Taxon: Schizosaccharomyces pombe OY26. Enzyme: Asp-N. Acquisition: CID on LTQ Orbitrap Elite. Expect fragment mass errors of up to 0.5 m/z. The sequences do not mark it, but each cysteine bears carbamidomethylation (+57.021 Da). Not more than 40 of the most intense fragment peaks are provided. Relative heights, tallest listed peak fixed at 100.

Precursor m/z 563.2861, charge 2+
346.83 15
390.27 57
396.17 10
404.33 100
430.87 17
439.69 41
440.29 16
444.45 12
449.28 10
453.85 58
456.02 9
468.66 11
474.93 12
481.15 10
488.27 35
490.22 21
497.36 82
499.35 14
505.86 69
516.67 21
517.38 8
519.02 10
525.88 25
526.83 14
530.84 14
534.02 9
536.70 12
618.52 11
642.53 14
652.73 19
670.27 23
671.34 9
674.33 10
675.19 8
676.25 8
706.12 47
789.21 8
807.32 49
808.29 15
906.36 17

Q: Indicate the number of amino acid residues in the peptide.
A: 11 residues long.

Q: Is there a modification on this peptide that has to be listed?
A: The answer is no.

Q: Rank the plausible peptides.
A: DLRIGDHVSGG
Match confidence: near certain, 99%
Next best: -

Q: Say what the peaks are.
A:
ion	m/z
b7++	404.33
b9++	497.36
y10++	505.86
b8++	453.85
b7	807.32
b6	670.27
b8	906.36
b7 isotope	808.29
b4-NH3	481.15
y9++	449.28
y5	456.02
b6 isotope	671.34
b7-H2O	789.21

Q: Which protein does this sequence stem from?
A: V-type proton ATPase catalytic subunit A (vma1, P31406), residues 147 to 157.